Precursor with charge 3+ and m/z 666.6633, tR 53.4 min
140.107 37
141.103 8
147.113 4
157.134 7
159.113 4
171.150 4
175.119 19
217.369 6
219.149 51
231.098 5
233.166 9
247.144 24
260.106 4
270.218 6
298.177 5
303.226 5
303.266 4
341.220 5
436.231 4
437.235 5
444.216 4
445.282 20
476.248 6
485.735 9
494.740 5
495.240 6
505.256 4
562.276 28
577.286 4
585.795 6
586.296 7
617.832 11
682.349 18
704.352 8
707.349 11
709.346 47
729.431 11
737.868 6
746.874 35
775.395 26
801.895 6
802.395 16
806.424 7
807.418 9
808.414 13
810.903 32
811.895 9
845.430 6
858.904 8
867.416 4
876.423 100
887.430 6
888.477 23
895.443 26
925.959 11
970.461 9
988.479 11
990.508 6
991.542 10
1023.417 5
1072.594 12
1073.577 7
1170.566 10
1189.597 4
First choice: FVMQEEFSRDGK[Propionyl]ALER (0.75); alternatively none of these (0.25)
Peak annotations:
ion	m/z
y1	175.119
a2	219.149
b2	247.144
internal-MQ	260.106
y10²⁺	617.832
y11²⁺	682.349
y6	729.431
y12-H2O²⁺	737.868
y12²⁺	746.874
y13-H2O²⁺	801.895
y13-NH3²⁺	802.395
y13²⁺	810.903
y14-H2O²⁺	867.416
y14²⁺	876.423
y15²⁺	925.959

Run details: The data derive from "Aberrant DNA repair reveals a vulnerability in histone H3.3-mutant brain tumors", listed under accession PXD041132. Derived from Homo sapiens. Sample conditions: strain: U2OS; material: cells (histone gel bands from total extract). Digestion protease: trypsin. Acquired on Q Exactive HF with HCD.